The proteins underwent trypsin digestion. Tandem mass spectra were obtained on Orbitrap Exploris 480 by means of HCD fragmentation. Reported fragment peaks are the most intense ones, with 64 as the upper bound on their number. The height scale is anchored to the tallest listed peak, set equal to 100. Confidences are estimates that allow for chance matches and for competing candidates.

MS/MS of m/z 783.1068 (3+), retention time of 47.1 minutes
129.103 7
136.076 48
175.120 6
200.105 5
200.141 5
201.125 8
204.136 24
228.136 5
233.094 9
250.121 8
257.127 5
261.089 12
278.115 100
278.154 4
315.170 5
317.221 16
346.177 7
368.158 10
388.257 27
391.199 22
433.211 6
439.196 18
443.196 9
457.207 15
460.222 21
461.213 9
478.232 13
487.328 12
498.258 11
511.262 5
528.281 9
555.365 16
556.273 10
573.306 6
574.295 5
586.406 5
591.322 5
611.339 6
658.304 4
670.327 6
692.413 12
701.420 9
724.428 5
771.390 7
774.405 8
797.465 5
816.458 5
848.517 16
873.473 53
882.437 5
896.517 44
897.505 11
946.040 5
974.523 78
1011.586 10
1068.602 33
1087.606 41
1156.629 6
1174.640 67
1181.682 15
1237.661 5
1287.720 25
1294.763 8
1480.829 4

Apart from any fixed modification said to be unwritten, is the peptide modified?
No modifications to list.

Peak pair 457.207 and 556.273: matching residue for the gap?
Gap of 99.066 observed, consistent with residue mass 99.068 for valine (V).

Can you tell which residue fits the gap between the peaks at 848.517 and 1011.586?
The two peaks differ by 163.069; this matches tyrosine (Y), residue mass 163.063.

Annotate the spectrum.
136.076 [imm. Y] | 175.120 [y1] | 257.127 [GAQ internal] | 368.158 [b4-H2O] | 439.196 [b5-H2O] | 457.207 [b5] | 498.258 [PTLAD internal] | 528.281 [a6] | 555.365 [y5] | 556.273 [b6] | 611.339 [PTLADL internal] | 692.413 [y6] | 797.465 [y15^2] | 848.517 [y8] | 896.517 [y17^2] | 946.040 [y18^2] | 1011.586 [y9] | 1068.602 [y10] | 1181.682 [y11] | 1294.763 [y12] | 1480.829 [y14]

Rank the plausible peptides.
EGAQAVPTLADLLGYGVHPLAVR
Probability correct: 99%
Competing matches: nothing close
Probable second peptide in the scan: YNLSLTGDDVVALGK (2+), giving 204.136 [y2] | 278.115 [b2] | 317.221 [y3] | 388.257 [y4] | 391.199 [b3] | 478.232 [b4] | 487.328 [y5] | 701.420 [y7] | 873.473 [y9] | 974.523 [y10] | 1087.606 [y11] | 1174.640 [y12] | 1287.720 [y13]